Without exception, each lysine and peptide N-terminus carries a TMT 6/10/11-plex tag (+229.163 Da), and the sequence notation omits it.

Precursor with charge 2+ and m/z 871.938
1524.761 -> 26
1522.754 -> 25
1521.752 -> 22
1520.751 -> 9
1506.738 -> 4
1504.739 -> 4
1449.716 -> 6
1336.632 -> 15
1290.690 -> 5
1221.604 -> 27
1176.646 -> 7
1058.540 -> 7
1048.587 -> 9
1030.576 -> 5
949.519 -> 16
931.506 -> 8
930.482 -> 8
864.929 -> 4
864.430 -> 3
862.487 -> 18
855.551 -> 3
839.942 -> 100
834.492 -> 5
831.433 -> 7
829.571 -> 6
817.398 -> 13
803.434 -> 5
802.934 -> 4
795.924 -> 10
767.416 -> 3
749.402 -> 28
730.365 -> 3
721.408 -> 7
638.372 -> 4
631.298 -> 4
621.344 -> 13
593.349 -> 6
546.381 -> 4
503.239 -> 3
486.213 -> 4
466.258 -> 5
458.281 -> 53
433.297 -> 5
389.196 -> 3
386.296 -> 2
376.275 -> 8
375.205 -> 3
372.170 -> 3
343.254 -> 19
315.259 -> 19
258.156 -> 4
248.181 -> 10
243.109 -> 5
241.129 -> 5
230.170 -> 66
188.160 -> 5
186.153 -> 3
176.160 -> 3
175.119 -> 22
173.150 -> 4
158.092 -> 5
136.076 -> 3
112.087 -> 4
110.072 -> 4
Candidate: LDYQISVQNM[+15.9949]MR, probability 55%; LDYQISVQNMM[+15.9949]R, probability 40%
Peak identities (best match): 175.119 y1, 343.254 b1, 458.281 b2, 621.344 b3, 749.402 b4, 862.487 b5, 949.519 b6, 1048.587 b7, 1176.646 b8, 1290.690 b9, 158.092 y1-NH3, 389.196 y3-CH4SO, 503.239 y4-CH4SO, 631.298 y5-CH4SO, 730.365 y6-CH4SO, 817.398 y7-CH4SO, 930.482 y8-CH4SO, 1058.540 y9-CH4SO, 1221.604 y10-CH4SO, 1336.632 y11-CH4SO, 931.506 b6-H2O, 1030.576 b7-H2O, 315.259 a1, 593.349 a3, 721.408 a4, 834.492 a5, 839.942 prec-CH4SO^2, 112.087 R-NH3 immonium, 136.076 Y immonium, 230.170 intact tag

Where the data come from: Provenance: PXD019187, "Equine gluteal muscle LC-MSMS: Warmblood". The sample was sourced from Equus caballus. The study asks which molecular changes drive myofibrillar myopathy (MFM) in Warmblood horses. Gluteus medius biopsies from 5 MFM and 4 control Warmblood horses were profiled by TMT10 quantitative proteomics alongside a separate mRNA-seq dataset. Recorded for this sample: strain: Warmblood; material: gluteus medius muscle; mixed groups: myofibrillar myopathy and control horses in one TMT10 set; extract: RIPA buffer protein extract, tryptic peptides. Enzymatic digestion was performed using trypsin. The instrument in this experiment was Q Exactive HF.